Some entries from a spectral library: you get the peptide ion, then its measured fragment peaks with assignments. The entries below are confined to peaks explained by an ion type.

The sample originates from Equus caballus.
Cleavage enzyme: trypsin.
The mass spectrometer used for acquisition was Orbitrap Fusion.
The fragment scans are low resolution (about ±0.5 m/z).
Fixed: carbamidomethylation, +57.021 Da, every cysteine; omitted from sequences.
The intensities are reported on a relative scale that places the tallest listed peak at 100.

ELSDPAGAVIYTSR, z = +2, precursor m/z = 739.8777
363.17	19	y3
427.20	16	b4-18
445.23	18	b4
517.91	62	y10^2+
524.24	21	b5-18
526.27	66	y4
595.36	21	b6-18
619.02	28	y12^2+
639.33	77	y5
640.36	21	y5 isotope
652.31	17	b7-18
723.39	71	b8-18
724.56	21	b8-18 isotope
730.99	94	precursor-18^2+
809.47	22	y7
822.40	40	b9-18
840.37	28	b9
866.45	62	y8
867.43	27	y8 isotope
935.44	22	b10-18
937.58	14	y9
953.44	32	b10
1034.50	100	y10
1035.53	56	y10 isotope
1236.51	20	y12
Assignment confidence: 99%

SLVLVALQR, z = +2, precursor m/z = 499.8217
201.13	18	b2
300.21	24	b3
303.17	17	y2
413.25	18	b4
416.27	21	y3
470.23	25	y4-17
484.34	49	a5
487.30	59	y4
490.48	100	precursor-18^2+
512.31	27	b5
583.41	22	b6
586.38	27	y5
699.46	29	y6
798.55	22	y7
Assignment confidence: 99%

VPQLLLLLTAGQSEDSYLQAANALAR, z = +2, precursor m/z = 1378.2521
544.42	27	y5
615.36	29	y6
686.47	43	y7
777.53	18	b7
814.48	43	y8
815.42	20	y8 isotope
890.61	26	b8
927.57	56	y9
928.53	29	y9 isotope
973.79	20	b9-18
1044.73	52	b10-18
1062.65	27	b10
1090.61	23	y10
1091.65	18	y10 isotope
1119.69	24	b11
1177.66	26	y11
1178.65	17	y11 isotope
1247.81	27	b12
1248.74	19	b12 isotope
1292.71	27	y12
1293.68	18	y12 isotope
1421.76	31	y13
1422.72	22	y13 isotope
1508.73	72	y14
1509.71	49	y14 isotope
1636.83	24	y15
1693.80	100	y16
1694.85	70	y16 isotope
1764.95	35	y17
1765.81	29	y17 isotope
1829.05	19	b17
1865.97	31	y18
1866.93	34	y18 isotope
1942.09	24	b18
1943.06	28	b18 isotope
Assignment confidence: 99%

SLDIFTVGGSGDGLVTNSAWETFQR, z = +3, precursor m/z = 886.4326
450.20	16	y3
551.31	22	y4
680.34	25	y5
776.45	32	b7
777.52	17	b7 isotope
812.48	13	y14^2+
833.46	16	b8
841.37	20	y15^2+
849.42	14	y6-17
866.47	60	y6
867.58	22	y6 isotope
913.12	33	y17^2+
937.49	13	y7
941.63	100	y18^2+
959.44	17	b10-18
977.41	26	b10
989.56	14	b20^2+
1024.56	13	y8
1041.76	28	y20^2+
1104.84	24	b22^2+
1115.29	21	y21^2+
Assignment confidence: 99%